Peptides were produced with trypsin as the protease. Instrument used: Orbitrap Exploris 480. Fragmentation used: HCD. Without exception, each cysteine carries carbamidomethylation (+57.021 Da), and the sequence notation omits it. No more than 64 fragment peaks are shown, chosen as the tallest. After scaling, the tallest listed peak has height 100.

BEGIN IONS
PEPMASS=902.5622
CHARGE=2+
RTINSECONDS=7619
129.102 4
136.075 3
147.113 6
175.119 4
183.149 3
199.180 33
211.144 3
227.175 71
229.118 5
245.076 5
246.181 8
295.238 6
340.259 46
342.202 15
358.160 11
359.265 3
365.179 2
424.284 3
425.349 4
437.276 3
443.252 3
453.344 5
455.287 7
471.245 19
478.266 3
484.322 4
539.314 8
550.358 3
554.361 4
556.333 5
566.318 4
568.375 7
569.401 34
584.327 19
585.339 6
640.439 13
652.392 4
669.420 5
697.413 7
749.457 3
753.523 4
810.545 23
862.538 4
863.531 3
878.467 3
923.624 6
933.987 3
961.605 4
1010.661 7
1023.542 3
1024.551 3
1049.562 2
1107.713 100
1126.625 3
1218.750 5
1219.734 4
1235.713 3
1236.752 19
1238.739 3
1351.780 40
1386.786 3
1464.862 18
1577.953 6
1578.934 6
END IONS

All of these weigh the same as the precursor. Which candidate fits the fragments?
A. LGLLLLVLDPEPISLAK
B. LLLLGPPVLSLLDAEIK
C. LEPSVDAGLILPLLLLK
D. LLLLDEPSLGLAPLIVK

D fits best.

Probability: 99%
Assigned peaks: 147.113 y(1), 246.181 y(2), 359.265 y(3), 569.401 y(5), 640.439 y(6), 753.523 y(7), 810.545 y(8), 923.624 y(9), 1010.661 y(10), 1107.713 y(11), 554.361 y(11)(2+), 1236.752 y(12), 1351.780 y(13), 1464.862 y(14), 1577.953 y(15), 227.175 b(2), 340.259 b(3), 453.344 b(4), 568.375 b(5), 697.413 b(6), 1235.713 b(12), 129.102 y(1)-H2O, 1218.750 y(12)-H2O, 1219.734 y(12)-NH3, 550.358 b(5)-H2O, 199.180 a(2), 425.349 a(4), 669.420 a(6), 183.149 PL-CO internal, 211.144 PL internal, 229.118 LD internal, 245.076 DE internal, 342.202 LLD internal, 358.160 LDE internal, 455.287 LLLD internal, 471.245 LLDE internal